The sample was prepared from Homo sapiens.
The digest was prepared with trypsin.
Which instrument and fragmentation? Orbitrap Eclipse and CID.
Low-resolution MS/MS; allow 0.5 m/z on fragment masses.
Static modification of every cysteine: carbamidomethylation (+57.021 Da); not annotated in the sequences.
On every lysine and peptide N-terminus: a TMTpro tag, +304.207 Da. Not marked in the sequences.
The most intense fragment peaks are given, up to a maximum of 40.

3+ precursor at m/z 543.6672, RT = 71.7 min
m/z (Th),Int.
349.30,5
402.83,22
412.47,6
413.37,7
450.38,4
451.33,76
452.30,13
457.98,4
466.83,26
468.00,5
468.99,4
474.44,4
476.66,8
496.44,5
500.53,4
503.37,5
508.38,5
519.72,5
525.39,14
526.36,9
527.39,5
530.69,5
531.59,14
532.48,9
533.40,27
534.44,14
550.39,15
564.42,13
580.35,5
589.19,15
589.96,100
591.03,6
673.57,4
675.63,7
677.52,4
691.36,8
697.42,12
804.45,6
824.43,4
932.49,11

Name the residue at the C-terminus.
K, that is, lysine.

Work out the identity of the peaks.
{"349.30": "y3(2+)", "402.83": "b5(2+)", "413.37": "y4(2+)", "451.33": "y1", "452.30": "y1 isotope", "466.83": "b6(2+)", "533.40": "y2-NH3", "550.39": "y2", "589.96": "b8(2+)", "691.36": "b4", "697.42": "y3", "804.45": "b5", "932.49": "b6"}

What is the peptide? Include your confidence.
ALSDLQFVK, 90% or STALQPYIK, 5%
The fragments do not clearly separate these candidates.

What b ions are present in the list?
b4, b5, b6 and b8.

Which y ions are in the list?
y1, y2, y3 and y4.

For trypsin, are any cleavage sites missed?
No missed sites.